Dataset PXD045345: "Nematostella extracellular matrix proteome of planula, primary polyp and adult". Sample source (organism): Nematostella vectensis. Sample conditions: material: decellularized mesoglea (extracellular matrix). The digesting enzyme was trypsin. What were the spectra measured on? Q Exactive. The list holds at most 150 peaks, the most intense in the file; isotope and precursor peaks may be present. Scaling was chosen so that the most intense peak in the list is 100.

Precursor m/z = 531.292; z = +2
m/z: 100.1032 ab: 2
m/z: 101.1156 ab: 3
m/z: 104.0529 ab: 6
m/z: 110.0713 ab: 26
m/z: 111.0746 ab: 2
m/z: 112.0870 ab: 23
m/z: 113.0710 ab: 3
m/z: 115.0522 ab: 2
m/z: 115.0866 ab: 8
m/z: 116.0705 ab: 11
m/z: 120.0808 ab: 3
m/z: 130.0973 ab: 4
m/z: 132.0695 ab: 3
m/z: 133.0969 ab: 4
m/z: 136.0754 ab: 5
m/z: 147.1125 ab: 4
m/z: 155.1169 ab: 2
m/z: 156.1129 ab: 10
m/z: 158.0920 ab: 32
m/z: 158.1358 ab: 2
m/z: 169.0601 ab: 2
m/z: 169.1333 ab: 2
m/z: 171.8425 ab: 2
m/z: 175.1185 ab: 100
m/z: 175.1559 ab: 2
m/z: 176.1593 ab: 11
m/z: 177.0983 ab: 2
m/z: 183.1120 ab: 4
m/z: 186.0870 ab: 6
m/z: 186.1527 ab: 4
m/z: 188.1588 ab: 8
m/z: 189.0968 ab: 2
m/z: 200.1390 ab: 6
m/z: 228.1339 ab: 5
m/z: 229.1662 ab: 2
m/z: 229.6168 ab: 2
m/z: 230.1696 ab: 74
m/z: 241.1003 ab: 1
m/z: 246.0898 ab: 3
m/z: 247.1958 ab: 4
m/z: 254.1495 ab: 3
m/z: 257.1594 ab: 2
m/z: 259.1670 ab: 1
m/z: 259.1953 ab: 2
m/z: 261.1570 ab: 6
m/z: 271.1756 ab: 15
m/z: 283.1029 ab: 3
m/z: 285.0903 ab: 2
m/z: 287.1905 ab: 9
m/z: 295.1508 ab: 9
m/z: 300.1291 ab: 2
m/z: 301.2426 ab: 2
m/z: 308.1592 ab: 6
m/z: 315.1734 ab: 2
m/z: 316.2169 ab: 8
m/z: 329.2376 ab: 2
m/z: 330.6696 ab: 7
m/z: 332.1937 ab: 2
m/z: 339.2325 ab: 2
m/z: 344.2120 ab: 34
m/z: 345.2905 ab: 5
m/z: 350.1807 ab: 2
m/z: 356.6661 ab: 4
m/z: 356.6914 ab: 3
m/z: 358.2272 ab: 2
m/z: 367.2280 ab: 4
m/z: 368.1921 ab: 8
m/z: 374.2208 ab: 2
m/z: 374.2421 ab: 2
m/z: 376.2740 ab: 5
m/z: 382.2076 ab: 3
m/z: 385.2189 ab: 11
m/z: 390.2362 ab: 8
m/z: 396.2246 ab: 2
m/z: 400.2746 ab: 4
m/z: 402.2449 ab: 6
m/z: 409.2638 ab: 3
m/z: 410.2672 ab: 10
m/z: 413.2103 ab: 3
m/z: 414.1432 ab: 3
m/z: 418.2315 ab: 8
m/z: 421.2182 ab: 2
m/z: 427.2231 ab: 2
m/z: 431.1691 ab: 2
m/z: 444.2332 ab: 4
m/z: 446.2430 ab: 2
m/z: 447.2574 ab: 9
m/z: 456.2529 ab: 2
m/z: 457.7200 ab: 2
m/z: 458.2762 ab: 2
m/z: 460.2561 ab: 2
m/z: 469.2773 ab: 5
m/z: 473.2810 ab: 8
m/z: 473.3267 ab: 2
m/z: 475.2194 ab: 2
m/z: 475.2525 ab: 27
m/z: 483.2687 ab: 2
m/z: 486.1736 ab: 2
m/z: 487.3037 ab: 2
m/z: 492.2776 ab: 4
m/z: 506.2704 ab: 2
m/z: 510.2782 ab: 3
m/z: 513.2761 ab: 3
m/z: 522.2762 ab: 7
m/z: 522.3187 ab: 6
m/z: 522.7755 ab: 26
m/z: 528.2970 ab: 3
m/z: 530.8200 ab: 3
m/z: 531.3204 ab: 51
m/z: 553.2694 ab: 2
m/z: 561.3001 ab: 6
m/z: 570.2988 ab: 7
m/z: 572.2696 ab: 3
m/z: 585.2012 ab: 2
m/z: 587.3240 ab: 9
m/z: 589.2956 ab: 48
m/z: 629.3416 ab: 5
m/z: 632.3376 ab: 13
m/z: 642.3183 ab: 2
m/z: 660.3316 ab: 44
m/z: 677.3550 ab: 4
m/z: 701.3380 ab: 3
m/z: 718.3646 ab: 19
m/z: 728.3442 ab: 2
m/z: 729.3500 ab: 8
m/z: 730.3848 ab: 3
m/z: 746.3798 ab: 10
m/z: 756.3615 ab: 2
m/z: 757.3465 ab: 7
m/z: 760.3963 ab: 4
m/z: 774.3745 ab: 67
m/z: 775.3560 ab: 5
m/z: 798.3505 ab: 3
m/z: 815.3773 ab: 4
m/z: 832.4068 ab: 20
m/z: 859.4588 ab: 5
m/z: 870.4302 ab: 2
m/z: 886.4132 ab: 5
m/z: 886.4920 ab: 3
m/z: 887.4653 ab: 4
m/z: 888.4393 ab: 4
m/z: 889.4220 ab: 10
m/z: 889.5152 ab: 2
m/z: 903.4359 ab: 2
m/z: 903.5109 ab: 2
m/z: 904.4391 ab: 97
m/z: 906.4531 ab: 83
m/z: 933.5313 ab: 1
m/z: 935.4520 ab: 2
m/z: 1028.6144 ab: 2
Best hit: [+229.1629]-NMNANLR
Certainty: almost certain
PTMs: a TMT 6/10/11-plex tag on the N-terminus
Share of listed intensity explained: 50%
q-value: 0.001
Species: Nematostella vectensis
Neutral mass: 1060.569 Da
Order not shown by the fragments: none
Fragment ions: 175.1185 = y1, 230.1696 = whole tag, 774.3745 = b5, 589.2956 = b3, 660.3316 = b4, 344.2120 = b1, 158.0920 = y1-NH3, 475.2525 = b2, 522.7755 = parent-NH3++, 112.0870 = R-NH3 immonium, 718.3646 = y6, 271.1756 = y2-NH3, 632.3376 = a4, 385.2189 = y3-NH3, 746.3798 = a5, 587.3240 = y5, 447.2574 = a2, 316.2169 = a1, 473.2810 = y4, 570.2988 = y5-NH3, 757.3465 = b5-NH3, 200.1390 = int. NL-CO, 104.0529 = M immonium, 561.3001 = a3, 186.0870 = int. NA, 402.2449 = y3, 228.1339 = int. NL, 859.4588 = a6, 887.4653 = b6, 246.0898 = int. MN, 413.2103 = int. NANL, 572.2696 = b3-NH3, 701.3380 = y6-NH3, 870.4302 = b6-NH3, 642.3183 = b4-H2O, 756.3615 = b5-H2O, 456.2529 = y4-NH3, 300.1291 = int. NAN, 431.1691 = int. MNAN